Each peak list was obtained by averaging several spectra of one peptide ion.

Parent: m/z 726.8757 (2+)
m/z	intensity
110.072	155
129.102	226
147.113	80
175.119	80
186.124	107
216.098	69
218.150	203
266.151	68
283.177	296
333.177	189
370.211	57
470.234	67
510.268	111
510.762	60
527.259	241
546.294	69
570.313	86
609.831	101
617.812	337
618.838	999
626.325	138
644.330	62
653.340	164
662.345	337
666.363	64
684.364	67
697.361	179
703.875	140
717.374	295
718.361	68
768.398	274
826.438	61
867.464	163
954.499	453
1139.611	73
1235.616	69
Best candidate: AGSPK[Carboxymethyl]SVAAVGHDAK
Est. probability: 99%
Molecular formula: C61H101N19O22
Explained intensity: 40%
Source protein: Cell shape-determining protein MreB (mreB, P0A9X4)
Residues: 46-60
Organism: Escherichia coli
Explained peaks: immonium H (110.07), y1-H2O (129.10), y1 (147.11), b3 (216.10), y2 (218.15), y3 (333.18), y4 (470.23), y5 (527.26), y6 (626.33), y7 (697.36), precursor-NH3²⁺ (718.36), y8 (768.40), y9 (867.46), y10 (954.50)

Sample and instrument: The sample derives from Escherichia coli. The technique used to fragment the peptides was HCD.